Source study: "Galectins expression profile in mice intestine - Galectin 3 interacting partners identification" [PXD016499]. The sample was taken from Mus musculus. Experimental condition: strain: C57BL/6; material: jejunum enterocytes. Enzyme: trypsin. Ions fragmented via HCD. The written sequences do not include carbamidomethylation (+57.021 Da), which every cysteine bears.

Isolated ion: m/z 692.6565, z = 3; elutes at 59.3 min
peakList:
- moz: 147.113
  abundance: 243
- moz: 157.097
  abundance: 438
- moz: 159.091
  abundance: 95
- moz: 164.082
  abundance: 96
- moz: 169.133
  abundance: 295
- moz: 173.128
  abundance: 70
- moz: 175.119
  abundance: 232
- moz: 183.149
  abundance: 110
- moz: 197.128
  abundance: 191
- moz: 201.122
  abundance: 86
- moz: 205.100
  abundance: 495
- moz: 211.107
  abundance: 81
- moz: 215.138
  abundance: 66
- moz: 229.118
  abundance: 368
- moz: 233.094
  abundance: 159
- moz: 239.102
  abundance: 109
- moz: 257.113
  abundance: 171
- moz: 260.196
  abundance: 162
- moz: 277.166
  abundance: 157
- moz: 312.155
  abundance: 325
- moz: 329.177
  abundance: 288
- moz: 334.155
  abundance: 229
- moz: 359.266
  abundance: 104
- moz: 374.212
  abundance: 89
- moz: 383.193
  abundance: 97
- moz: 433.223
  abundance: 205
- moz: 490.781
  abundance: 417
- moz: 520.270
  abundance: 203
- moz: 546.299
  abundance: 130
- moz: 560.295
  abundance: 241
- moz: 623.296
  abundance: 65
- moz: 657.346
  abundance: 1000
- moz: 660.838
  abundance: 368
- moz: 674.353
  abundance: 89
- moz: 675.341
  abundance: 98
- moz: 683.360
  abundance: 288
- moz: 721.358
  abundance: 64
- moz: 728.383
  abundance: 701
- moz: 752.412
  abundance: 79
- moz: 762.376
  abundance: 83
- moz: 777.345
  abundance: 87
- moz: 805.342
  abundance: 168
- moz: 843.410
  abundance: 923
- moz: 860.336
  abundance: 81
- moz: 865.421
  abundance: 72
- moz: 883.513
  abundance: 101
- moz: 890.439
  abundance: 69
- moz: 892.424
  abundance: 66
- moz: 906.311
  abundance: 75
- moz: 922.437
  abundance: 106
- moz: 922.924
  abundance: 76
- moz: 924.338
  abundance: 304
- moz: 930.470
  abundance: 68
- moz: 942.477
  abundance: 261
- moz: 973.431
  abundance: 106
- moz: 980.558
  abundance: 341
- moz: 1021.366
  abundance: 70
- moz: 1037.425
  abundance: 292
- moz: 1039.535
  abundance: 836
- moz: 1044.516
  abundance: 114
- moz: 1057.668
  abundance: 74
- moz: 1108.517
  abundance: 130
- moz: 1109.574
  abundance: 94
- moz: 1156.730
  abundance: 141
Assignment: TMDDM[Oxidation]GKEIPVDAPWQAR
Probability: 99%
Modifications: oxidation on M5 | Elemental formula: C88H138N24O30S2 | Calculated monoisotopic mass: 2074.9452 Da | Precursor mass error: +1.2 ppm | Share of listed intensity explained: 54% | Protein match: Amine oxidase [flavin-containing] A (Maoa, Q64133) | Neutral mass: 2074.948 Da
Assignments: immonium W at 159.091; PV-CO internal at 169.133; y1 at 175.119; PV internal at 197.128; a2 at 205.100; b2 at 233.094; PVD internal at 312.155; y5 2+ at 329.177; y3 at 374.212; PVDA internal at 383.193; y9 2+ at 520.270; y4 at 560.295; y5 at 657.346; y6 at 728.383; y7 at 843.410; y16-CH4SO 2+ at 890.439; y16 2+ at 922.437; b8 at 924.338; y8 at 942.477; b9-CH4SO at 973.431; b9 at 1037.425; y9 at 1039.535